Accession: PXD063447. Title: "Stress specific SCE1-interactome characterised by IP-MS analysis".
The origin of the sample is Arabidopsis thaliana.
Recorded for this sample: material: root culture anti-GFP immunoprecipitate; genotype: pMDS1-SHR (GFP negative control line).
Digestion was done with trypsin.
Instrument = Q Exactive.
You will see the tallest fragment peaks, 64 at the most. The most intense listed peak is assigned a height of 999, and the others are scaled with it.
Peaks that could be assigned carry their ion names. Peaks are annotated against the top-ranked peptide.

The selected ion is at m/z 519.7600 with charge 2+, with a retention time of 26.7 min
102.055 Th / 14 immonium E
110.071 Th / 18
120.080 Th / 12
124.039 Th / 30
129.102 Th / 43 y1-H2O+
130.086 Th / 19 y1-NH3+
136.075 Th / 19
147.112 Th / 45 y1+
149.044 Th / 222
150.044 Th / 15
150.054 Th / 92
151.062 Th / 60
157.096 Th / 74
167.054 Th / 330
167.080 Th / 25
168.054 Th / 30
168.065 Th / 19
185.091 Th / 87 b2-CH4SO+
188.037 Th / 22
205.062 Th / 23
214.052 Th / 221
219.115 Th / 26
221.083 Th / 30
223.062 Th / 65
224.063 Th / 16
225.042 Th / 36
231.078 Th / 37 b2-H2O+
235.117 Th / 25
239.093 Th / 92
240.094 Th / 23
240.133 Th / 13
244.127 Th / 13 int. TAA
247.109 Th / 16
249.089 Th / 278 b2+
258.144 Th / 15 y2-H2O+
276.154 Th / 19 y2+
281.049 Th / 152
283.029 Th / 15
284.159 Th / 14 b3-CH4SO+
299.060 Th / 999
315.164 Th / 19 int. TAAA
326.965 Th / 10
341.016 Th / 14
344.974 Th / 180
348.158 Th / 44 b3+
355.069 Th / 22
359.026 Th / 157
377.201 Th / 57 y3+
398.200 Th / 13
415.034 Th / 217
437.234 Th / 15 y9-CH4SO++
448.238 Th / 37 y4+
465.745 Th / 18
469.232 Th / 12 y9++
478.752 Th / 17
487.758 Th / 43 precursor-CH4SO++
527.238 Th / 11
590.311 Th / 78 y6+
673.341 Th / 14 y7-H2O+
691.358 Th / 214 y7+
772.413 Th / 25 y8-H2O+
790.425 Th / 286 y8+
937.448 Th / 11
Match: TM[Oxidation]VTAAATEK [0.99]
Error: -0.8 ppm
Matched intensity: 30%
Backbone bonds with an ion: 8 of 9
Measured neutral mass: 1037.505 Da